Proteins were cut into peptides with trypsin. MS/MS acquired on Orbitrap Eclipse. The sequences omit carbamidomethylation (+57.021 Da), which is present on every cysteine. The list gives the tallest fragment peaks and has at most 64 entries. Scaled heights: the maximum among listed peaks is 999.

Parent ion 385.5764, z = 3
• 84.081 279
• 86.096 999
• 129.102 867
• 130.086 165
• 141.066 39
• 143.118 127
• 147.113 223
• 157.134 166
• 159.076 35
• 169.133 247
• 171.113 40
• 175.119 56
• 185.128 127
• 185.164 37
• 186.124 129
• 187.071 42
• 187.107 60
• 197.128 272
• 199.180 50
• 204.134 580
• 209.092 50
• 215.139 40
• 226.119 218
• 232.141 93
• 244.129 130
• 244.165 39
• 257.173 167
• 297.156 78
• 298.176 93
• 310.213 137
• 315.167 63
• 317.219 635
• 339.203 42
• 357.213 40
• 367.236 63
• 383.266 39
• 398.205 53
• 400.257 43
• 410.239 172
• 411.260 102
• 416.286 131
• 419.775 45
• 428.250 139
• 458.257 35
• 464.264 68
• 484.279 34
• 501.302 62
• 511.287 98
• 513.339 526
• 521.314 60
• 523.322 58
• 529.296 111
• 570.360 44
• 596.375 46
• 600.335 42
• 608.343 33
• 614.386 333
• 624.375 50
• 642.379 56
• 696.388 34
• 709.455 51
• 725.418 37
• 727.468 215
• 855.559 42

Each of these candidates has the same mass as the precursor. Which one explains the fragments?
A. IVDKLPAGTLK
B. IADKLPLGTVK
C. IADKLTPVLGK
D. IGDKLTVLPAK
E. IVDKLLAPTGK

IADKLTPVLGK, labeled C. b and y ions matched to peaks: 2 for A, 7 for B, 13 for C, 3 for D and 3 for E.

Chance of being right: 99%
Assigned peaks: 147.113 (y1), 204.134 (y2), 317.219 (y3), 416.286 (y4), 513.339 (y5), 257.173 (y5^2+), 614.386 (y6), 727.468 (y7), 855.559 (y8), 521.314 (y10^2+), 185.128 (b2), 428.250 (b4), 642.379 (b6), 129.102 (y1-H2O), 130.086 (y1-NH3), 186.124 (y2-H2O), 187.107 (y2-NH3), 596.375 (y6-H2O), 709.455 (y7-H2O), 419.775 (y8-NH3^2+), 410.239 (b4-H2O), 523.322 (b5-H2O), 624.375 (b6-H2O), 157.134 (a2), 400.257 (a4), 143.118 (int(LG-CO)), 159.076 (int(AD-CO)), 169.133 (int(PV-CO)), 171.113 (int(LG)), 187.071 (int(AD)), 197.128 (int(PV)), 215.139 (int(LT)), 244.129 (int(DK)), 298.176 (int(TPV)), 310.213 (int(PVL)), 315.167 (int(ADK)), 357.213 (int(DKL)), 367.236 (int(PVLG)), 411.260 (int(LTPV)), 458.257 (int(DKLT)), 84.081 (immonium K-NH3), 86.096 (immonium L/I)